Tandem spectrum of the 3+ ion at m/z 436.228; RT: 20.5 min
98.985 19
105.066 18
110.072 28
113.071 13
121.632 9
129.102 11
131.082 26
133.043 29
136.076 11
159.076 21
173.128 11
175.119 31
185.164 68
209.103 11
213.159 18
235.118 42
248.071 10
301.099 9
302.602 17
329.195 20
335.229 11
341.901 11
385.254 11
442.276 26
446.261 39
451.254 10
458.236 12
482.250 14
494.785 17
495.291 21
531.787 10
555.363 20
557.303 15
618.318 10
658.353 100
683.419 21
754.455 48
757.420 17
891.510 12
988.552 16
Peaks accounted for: Imm-H (110.072), a2 (131.082), Imm-C(cam) (133.043), b2 (159.076), y1 (175.119), b3-H2O (301.099), y3 (385.254), y4 (442.276), y8++ (446.261), y9++ (494.785), y5 (555.363), y11++ (618.318), y6 (683.419), y7 (754.455), y8 (891.510)
Suggested sequence: ASC[+57.0215]PHAQIGPLR
Estimated probability: 0.99
Mods: carbamidomethylation on C3 | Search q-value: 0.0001 | Protein match: Uncharacterized protein (ASPBRDRAFT_193969, A0A1L9UUE7) | Species: Aspergillus brasiliensis | Order not shown by the fragments: P10-L11
Another precursor seems to contribute: IVTVEGPR [z=2] - b2 (213.159), y3 (329.195), y4 (458.236), y5 (557.303), y6 (658.353), y7 (757.420)

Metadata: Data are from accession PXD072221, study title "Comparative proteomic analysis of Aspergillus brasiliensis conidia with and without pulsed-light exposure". The analysed material came from Aspergillus brasiliensis CBS 101740. Proteins were proteolysed with trypsin. These spectra were measured on Q Exactive HF.